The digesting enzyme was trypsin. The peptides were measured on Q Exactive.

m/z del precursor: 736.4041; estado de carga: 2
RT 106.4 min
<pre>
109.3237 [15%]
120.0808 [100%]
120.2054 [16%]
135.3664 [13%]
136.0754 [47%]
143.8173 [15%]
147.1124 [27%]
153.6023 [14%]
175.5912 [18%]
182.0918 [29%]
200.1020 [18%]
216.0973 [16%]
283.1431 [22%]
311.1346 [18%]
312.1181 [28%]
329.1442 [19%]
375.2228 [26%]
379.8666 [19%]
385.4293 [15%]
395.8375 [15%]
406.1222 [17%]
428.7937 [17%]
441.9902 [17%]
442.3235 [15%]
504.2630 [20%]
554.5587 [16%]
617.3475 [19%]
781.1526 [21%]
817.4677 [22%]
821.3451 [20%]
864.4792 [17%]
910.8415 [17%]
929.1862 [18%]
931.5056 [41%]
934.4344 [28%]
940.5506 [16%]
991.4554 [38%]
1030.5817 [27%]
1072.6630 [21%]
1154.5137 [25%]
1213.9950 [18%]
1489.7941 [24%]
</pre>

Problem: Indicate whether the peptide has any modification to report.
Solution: None to report.

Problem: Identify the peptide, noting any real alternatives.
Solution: QAELVNTVLELDK (confidence 0.99)

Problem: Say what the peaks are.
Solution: 931.5056 y8 | 182.0918 b2-H2O | 312.1181 b3-NH3 | 1030.5817 y9 | 147.1124 y1 | 375.2228 y3 | 817.4677 y7 | 504.2630 y4 | 617.3475 y5 | 329.1442 b3 | 311.1346 b3-H2O | 200.1020 b2
Probably co-isolated: LGFYGLDESDLDK/2 at m/z 736.35, with 821.3451 y7 | 934.4344 y8 | 991.4554 y9 | 1154.5137 y10